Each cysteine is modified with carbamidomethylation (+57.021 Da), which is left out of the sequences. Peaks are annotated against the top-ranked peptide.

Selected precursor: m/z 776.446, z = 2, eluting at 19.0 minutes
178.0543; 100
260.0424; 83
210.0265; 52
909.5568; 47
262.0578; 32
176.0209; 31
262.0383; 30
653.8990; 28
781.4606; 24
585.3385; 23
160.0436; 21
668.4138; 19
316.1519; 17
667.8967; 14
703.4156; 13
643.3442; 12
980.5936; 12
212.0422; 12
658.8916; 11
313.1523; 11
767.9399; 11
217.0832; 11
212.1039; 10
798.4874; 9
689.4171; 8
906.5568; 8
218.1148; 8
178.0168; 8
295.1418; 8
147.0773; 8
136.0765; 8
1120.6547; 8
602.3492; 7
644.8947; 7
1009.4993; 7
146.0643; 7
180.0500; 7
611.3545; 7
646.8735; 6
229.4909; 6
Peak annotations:
147.0773	y_1+
217.0832	b_2+
218.1148	y_2+
295.1418	internal PNT-H2O
313.1523	internal PNT
316.1519	b_3+
585.3385	b_5+
602.3492	b_11-H2O++
611.3545	b_11++
643.3442	y_6+
658.8916	b_12-H2O++
667.8967	b_12++
668.4138	y_12++
703.4156	b_13++
767.9399	precursor-NH3++
781.4606	b_7+
909.5568	b_8+
1120.6547	b_10+
Putative peptide: TDVIRPVKPNTIAQ
Reliability: confident
Runners-up: none close
Theoretical neutral mass: 1550.8780 Da; Bond coverage: 9 of 13; Source protein: Threonine synthase (thrC, Q1PUL7); Organism: Kuenenia stuttgartiensis; Specificity: one end was not made by the enzyme; Stretches of unproven order: T1-D2, I4-R5, P6-V7, P9-N10

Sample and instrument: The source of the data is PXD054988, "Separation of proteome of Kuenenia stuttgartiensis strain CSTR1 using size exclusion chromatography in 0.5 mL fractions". The sample under study is from Candidatus Kuenenia stuttgartensis. The sample: run type: fraction series; strain: CSTR1; material: cell extract; extract: size exclusion fraction F17 (0.5 mL); fraction: F17. Peptides were generated by digestion with trypsin. Mass spectrometer: Orbitrap Fusion. Fragmentation method: HCD.